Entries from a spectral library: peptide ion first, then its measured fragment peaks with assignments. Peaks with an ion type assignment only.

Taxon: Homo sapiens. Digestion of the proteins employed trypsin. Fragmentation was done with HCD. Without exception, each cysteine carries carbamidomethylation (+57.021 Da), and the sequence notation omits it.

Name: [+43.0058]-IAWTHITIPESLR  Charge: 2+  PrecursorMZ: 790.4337
110.072/38 "imm. H"
129.103/18 "a1"
157.097/16 "b1"
159.092/79 "imm. W"
175.119/24 "y1"
200.139/4 "a2"
211.120/3 "internal TH-CO"
223.155/12 "internal HI-CO"
228.134/24 "b2"
239.114/17 "internal TH"
251.150/15 "internal HI"
258.122/10 "internal AW"
288.135/7 "internal WT"
288.204/3 "y2"
334.185/3 "internal THI-H2O"
352.198/11 "internal THI"
359.171/3 "internal AWT"
375.233/15 "y3"
386.217/4 "a3"
414.216/5 "b3"
496.234/4 "internal AWTH"
497.247/2 "b4-H2O"
515.262/4 "b4"
533.304/23 "y9²⁺"
584.305/15 "y5-NH3"
601.331/47 "y5"
634.311/4 "b5-H2O"
652.325/7 "b5"
712.388/3 "y12²⁺"
714.414/17 "y6"
815.461/100 "y7"
928.545/56 "y8"
1065.607/47 "y9"
1166.655/29 "y10"
1352.741/4 "y11"
Reliability: firm

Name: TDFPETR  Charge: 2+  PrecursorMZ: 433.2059
120.081/65 "imm. F"
158.093/2 "y1-NH3"
175.119/10 "y1"
189.087/23 "a2"
199.108/4 "internal PE-CO"
217.082/40 "b2"
227.102/3 "internal PE"
251.635/25 "y4²⁺"
259.141/4 "y2-NH3"
276.167/40 "y2"
325.170/9 "y5²⁺"
328.151/1 "internal PET"
405.209/14 "y3"
484.253/1 "y4-H2O"
485.236/7 "y4-NH3"
502.263/100 "y4"
632.307/2 "y5-NH3"
649.332/58 "y5"
764.357/11 "y6"
Reliability: firm

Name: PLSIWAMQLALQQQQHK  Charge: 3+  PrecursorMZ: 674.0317
110.071/20 "imm. H"
129.102/12 "y1-H2O"
130.086/10 "y1-NH3"
147.113/13 "y1"
159.092/38 "imm. W"
173.129/16 "internal LS-CO"
183.149/100 "a2"
201.123/15 "internal LS"
211.144/40 "b2"
242.150/10 "internal QL"
258.124/20 "internal WA"
260.106/21 "internal MQ"
266.125/9 "internal QH"
266.161/15 "y2-H2O"
280.166/31 "b3-H2O"
284.172/24 "y2"
298.176/44 "b3"
331.144/15 "internal AMQ"
371.209/10 "internal IWA"
383.265/11 "a4"
387.203/17 "internal SIW"
393.250/23 "b4-H2O"
394.220/12 "y3-H2O"
395.203/11 "y3-NH3"
411.260/13 "b4"
412.230/40 "y3"
458.240/23 "internal SIWA"
517.222/10 "internal WAMQ"
523.260/11 "y4-NH3"
540.287/12 "y4"
597.338/9 "b5"
651.312/12 "y5-NH3"
668.367/27 "b6"
779.379/27 "y6-NH3"
909.470/48 "b8-H2O"
927.473/16 "b8"
1093.582/28 "b10-H2O"
Reliability: firm

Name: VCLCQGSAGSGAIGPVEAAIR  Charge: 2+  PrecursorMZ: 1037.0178
175.120/20 "y1"
232.112/5 "a2"
246.128/6 "internal CL-CO"
260.107/43 "b2"
274.123/10 "internal CL"
288.204/8 "y2"
289.097/11 "internal CQ"
346.119/4 "internal CQG"
359.242/11 "y3"
373.191/18 "b3"
402.182/5 "internal LCQ"
430.278/22 "y4"
433.154/4 "internal CQGS"
434.153/8 "internal CLC"
505.229/5 "a4"
533.224/7 "b4"
559.321/13 "y5"
562.213/5 "internal CLCQ"
661.279/7 "b5"
718.301/2 "b6"
755.444/22 "y7"
787.324/2 "b7-H2O"
795.448/2 "y8-NH3"
805.331/2 "b7"
812.464/100 "y8"
858.365/5 "b8-H2O"
876.370/6 "b8"
925.548/34 "y9"
996.578/12 "y10"
1020.434/2 "b10"
1053.606/28 "y11"
1130.478/2 "b12-H2O"
1131.456/2 "b12-NH3"
1140.642/20 "y12"
1148.487/6 "b12"
1179.651/2 "y13-H2O"
1197.663/59 "y13"
1261.574/3 "b13"
1268.703/30 "y14"
1355.734/20 "y15"
1394.753/2 "y16-H2O"
1412.752/47 "y16"
1523.783/8 "y17-NH3"
1540.807/17 "y17"
1700.856/8 "y18"
1701.846/11 "y18+i"
1813.941/3 "y19"
Reliability: firm